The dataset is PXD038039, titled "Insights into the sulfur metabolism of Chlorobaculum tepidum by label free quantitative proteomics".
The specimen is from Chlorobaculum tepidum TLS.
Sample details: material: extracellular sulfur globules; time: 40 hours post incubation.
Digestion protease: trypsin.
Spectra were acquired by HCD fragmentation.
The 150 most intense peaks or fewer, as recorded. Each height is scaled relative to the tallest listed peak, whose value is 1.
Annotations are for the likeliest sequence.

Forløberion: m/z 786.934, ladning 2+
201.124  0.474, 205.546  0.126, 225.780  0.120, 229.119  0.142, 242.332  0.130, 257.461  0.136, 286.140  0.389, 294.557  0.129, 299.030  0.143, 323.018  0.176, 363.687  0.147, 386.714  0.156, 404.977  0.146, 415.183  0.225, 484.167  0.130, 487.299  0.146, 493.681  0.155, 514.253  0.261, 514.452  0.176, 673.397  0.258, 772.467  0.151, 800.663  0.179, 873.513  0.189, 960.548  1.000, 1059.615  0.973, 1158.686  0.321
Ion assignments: 487.299 = y5, 673.397 = y7 +VS, 772.467 = y8 +V, 873.513 = y9 +T, 960.548 = y10 +S, 1059.615 = y11 +V, 1158.686 = y12 +V, 229.119 = b2 +DI, 286.140 = b3 +G, 415.183 = b4 +E, 514.253 = b5 +V, 201.124 = a2
Interpretation: DIGEVVSTVVSAGIAR
Estimated probability: 0.99
Mods: none | Molecular formula: C67H117N19O24 | Calculated mass: 1571.8519 Da | Bond coverage: 9 of 15 | From protein: tRNA-splicing ligase RtcB (rtcB, Q8KET1) | Residues: 437-452 | Species: Chlorobaculum tepidum | Neutral mass: 1571.853 Da